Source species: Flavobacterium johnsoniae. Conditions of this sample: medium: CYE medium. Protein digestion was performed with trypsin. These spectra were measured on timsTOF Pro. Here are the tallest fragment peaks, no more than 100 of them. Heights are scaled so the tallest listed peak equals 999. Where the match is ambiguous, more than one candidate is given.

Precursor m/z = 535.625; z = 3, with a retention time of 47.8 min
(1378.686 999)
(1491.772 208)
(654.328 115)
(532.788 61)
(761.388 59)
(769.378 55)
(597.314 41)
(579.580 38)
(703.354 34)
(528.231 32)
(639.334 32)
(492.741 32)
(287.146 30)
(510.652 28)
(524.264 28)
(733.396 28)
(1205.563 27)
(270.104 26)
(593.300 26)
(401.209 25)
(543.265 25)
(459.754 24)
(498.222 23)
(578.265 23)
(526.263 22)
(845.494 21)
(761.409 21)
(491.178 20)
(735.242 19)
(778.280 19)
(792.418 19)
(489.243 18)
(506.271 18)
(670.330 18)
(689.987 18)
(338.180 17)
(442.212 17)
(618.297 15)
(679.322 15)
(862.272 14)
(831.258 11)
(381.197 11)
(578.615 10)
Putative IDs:
#1 LLANEFRPASPAYR [almost certain, 99%]
Molecular formula: C73H113N21O20
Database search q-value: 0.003
Taxon: Flavobacterium johnsoniae
Neutral mass: 1603.853 Da
Specificity: one end was not made by the enzyme
Stretches of unproven order: F6-R7, P8-A9, P11-A12, Y13-R14
Ions assigned:
m/z 338.18: y2 +YR
m/z 506.27: y4 +PA
m/z 593.30: y5 +S
m/z 761.39: y7 +PA
m/z 381.20: y7^2
m/z 532.79: y9^2 +FR
m/z 597.31: y10^2 +E
m/z 654.33: y11^2 +N
m/z 1378.69: y12 +A
m/z 1491.77: y13 +L
m/z 489.24: y4-17
m/z 524.26: b5-17